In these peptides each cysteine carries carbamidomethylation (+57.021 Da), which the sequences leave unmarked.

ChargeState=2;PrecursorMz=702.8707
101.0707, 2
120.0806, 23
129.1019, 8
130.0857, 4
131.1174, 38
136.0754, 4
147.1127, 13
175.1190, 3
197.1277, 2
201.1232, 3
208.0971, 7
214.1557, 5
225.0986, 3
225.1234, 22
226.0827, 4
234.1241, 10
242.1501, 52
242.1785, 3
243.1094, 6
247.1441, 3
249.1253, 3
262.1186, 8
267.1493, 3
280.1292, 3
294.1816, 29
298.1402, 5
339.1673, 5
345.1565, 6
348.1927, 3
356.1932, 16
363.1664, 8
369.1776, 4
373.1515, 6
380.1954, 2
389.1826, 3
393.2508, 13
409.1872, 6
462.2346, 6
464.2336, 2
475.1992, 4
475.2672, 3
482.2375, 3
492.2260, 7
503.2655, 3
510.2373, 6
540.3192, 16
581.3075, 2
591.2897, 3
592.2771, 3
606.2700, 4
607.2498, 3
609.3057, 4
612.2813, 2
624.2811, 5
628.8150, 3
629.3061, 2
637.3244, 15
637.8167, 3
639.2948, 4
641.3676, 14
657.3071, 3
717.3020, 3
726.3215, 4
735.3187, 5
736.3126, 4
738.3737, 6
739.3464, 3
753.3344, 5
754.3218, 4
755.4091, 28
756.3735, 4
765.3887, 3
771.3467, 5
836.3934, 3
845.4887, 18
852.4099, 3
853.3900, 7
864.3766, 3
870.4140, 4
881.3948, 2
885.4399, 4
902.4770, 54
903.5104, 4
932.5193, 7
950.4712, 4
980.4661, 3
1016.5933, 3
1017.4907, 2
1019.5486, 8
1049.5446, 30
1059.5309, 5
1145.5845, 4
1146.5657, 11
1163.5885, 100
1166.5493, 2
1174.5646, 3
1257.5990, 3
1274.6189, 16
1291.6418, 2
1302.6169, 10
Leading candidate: LQNFFNTFVFK - 99%
Chemical formula: C70H97N15O16
Calculated monoisotopic mass: 1403.7238 Da
Precursor error: +2.2 ppm
Bonds covered: 10 of 10
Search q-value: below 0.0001
Protein match: Myosin F (TGME49_278870, A0A125YRU2)
Location: 543-553
Taxon: Toxoplasma gondii
Measured neutral mass: 1403.727 Da
Residues the ladder does not order: none
Fragment annotation: 101.07: Imm-Q | 120.08: Imm-F | 129.10: y1-H2O | 130.09: y1-NH3 | 147.11: y1 | 214.16: a2 | 225.12: b2-NH3 | 234.12: int(NF-CO) | 242.15: b2 | 243.11: int(QN) | 247.14: int(FV) | 249.13: int(TF) | 262.12: int(NF) | 294.18: y2 | 339.17: b3-NH3 | 345.16: int(FNT-H2O) | 348.19: int(TFV) | 356.19: b3 | 363.17: int(FNT) | 393.25: y3 | 409.19: int(NFF) | 462.23: int(NTFV) | 475.27: a4 | 503.27: b4 | 510.24: int(FFNT) | 540.32: y4 | 637.32: y10-H2O²⁺ | 637.82: y10-NH3²⁺ | 641.37: y5 | 755.41: y6 | 902.48: y7 | 1049.54: y8 | 1145.58: y9-H2O | 1146.57: y9-NH3 | 1163.59: y9 | 1274.62: y10-NH3 | 1291.64: y10

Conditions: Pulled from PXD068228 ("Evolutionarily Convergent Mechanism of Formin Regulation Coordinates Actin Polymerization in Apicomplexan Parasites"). This one is from Toxoplasma gondii ME49. Recorded for this sample: strain: ME49; extract: in-gel tryptic digest. The peptides result from digestion with trypsin. Note that the instrument was Orbitrap Eclipse.